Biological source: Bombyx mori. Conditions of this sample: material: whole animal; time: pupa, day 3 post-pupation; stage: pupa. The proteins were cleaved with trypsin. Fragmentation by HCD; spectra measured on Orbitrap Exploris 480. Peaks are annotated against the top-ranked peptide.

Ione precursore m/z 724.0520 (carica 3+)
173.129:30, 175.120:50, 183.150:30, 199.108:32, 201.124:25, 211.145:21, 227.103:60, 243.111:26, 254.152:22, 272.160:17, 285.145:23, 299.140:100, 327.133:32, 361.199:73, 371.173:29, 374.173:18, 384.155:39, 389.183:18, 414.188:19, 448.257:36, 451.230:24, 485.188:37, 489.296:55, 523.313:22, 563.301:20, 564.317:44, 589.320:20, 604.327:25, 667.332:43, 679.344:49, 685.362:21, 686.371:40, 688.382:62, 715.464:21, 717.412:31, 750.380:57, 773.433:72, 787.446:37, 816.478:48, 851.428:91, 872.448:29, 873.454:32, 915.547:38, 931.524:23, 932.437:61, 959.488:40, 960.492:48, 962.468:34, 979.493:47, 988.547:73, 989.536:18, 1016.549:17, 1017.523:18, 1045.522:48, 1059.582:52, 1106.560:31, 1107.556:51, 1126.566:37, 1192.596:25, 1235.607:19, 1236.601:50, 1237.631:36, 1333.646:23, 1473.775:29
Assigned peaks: 489.296 is y3 +WRK, 604.327 is y4 +D, 717.412 is y5 +I, 816.478 is y6 +V, 915.547 is y7 +V, 1473.775 is y12, 327.133 is b2 +YY, 384.155 is b3 +G, 679.344 is b6-H2O, 299.140 is a2
Candidate peptides:
1. YYGITVTDDNLVVIDWRK	probable
Chemical formula: C100H152N24O30; Explained intensity: 19%; Neutral mass: 2169.134 Da